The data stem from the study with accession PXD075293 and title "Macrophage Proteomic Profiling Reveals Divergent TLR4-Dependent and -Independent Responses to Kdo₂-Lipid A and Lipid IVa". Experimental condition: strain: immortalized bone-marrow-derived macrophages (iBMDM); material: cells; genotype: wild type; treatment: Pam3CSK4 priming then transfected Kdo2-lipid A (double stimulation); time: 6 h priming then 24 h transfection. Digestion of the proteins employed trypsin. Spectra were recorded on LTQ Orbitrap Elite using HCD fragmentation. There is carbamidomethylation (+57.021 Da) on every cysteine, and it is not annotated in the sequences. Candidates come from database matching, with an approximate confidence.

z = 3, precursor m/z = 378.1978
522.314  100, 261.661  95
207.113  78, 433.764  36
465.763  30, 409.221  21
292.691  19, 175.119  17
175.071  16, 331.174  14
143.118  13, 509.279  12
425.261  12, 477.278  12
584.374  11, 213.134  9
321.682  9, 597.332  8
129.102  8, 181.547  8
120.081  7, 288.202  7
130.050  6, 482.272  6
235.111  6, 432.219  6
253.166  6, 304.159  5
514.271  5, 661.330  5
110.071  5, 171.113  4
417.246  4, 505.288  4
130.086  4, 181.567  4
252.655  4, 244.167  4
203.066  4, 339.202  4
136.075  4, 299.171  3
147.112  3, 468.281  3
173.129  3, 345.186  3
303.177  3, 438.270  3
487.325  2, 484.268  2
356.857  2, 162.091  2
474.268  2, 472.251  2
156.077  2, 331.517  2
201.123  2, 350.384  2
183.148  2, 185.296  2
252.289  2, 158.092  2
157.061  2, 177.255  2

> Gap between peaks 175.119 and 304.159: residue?
The spacing of 129.040 matches glutamate (E), whose residue mass is 129.043.

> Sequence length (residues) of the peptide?
Peptide length = 9 residues.

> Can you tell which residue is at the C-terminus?
Residue: arginine (R).

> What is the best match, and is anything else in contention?
DSLRPM[Oxidation]IER
Estimated confidence: 0.99
Alternatives: n/a

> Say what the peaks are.
433.76 is y7-CH4SO++ | 465.76 is y7++ | 409.22 is y6++ | 175.12 is y1 | 175.07 is a2 | 509.28 is y8++ | 477.28 is y8-CH4SO++ | 597.33 is y5-CH4SO | 304.16 is y2 | 661.33 is y5 | 417.25 is y3 | 203.07 is b2 | 472.25 is b4 | 158.09 is y1-NH3

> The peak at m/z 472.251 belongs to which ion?
m/z 472.251 represents b4, namely the first 4 residues (DSLR), charge 1+.

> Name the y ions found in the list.
y1, y2, y3, y5, y6, y7 and y8.

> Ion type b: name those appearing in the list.
b2 and b4.

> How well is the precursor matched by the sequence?
Against the calculated m/z of 378.1975, the error is +0.8 ppm.